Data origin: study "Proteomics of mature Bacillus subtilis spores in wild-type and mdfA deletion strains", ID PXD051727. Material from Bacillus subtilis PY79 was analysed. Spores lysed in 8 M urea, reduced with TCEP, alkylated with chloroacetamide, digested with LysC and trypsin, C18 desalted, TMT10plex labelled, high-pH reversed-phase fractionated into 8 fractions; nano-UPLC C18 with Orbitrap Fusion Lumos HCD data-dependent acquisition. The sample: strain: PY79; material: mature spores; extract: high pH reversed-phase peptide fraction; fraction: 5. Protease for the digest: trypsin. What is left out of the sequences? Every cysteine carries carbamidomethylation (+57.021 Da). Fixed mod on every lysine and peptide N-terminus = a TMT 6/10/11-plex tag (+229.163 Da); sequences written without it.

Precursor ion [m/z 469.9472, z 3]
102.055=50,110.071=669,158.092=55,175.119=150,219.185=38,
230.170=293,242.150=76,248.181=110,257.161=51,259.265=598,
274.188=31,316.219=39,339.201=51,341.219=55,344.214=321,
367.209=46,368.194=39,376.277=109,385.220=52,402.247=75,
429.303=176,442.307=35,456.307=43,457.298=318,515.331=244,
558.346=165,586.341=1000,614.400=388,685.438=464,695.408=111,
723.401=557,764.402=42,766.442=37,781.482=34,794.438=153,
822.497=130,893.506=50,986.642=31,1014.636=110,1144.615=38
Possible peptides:
1. NIEHAVIQVR, 99%
Mods: only the fixed ones
Calculated mass: 1406.8197 Da
Precursor mass error: +0.1 ppm
Bond coverage: 9 of 9
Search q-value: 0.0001
Source protein: ATP-dependent RNA helicase DbpA (dbpA, P42305)
Location: 214-223
Observed mass: 1406.820 Da
Residues the ladder does not order: none
Fragment annotation: 586.341 (b3), 110.071 (Imm-H), 723.401 (b4), 685.438 (y6), 614.400 (y5), 344.214 (b1), 457.298 (b2), 230.170 (tag ion), 515.331 (y4), 429.303 (a2), 558.346 (a3), 794.438 (b5), 175.119 (y1), 822.497 (y7), 695.408 (a4), 242.150 (internal IQ), 402.247 (y3), 158.092 (y1-17), 341.219 (internal VIQ), 385.220 (y3-17), 257.161 (y2-17), 102.055 (Imm-E), 893.506 (b6), 316.219 (a1), 766.442 (a5), 274.188 (y2)